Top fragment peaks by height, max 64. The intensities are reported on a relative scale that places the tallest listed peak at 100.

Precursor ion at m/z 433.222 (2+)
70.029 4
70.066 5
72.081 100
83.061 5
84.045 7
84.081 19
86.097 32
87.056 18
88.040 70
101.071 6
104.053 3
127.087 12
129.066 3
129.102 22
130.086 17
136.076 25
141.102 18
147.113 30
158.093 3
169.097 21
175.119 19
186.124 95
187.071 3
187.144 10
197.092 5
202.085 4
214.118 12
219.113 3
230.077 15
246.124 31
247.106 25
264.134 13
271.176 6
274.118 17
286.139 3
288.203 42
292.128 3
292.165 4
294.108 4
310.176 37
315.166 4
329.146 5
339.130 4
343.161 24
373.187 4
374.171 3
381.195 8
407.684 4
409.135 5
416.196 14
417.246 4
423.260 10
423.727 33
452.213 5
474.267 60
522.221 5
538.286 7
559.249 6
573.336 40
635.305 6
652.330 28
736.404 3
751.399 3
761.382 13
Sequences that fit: {"NVNDLYK": "almost certain"}
Molecular formula: C38H60N10O13
Monoisotopic mass: 864.4341 Da
Matched intensity: 53%
Cleavages seen: 6 of 6
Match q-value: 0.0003
Protein: Uncharacterized protein (PBR_1689, D8DVT1)
Location: 95-101
Residues whose order the peaks leave open: none
Fragment matches: imm V 72.081 | imm K-NH3 84.081 | imm L/I 86.097 | a1 87.056 | imm D 88.040 | y1-H2O 129.102 | y1-NH3 130.086 | imm Y 136.076 | y1 147.113 | a2 186.124 | b2-NH3 197.092 | b2 214.118 | y2-H2O 292.165 | y2 310.176 | int(VND) 329.146 | int(NDL) 343.161 | y3 423.260 | y4 538.286 | y5-NH3 635.305 | y5 652.330 | y6 751.399

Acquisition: The analysed material came from Segatella baroniae B14. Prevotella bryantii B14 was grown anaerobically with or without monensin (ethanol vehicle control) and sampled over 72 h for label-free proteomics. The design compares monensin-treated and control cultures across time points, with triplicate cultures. The sample: strain: B14; material: cells; medium: M2-B. Protease: trypsin. The mass spectrometer used was Q Exactive HF, with HCD as the fragmentation method.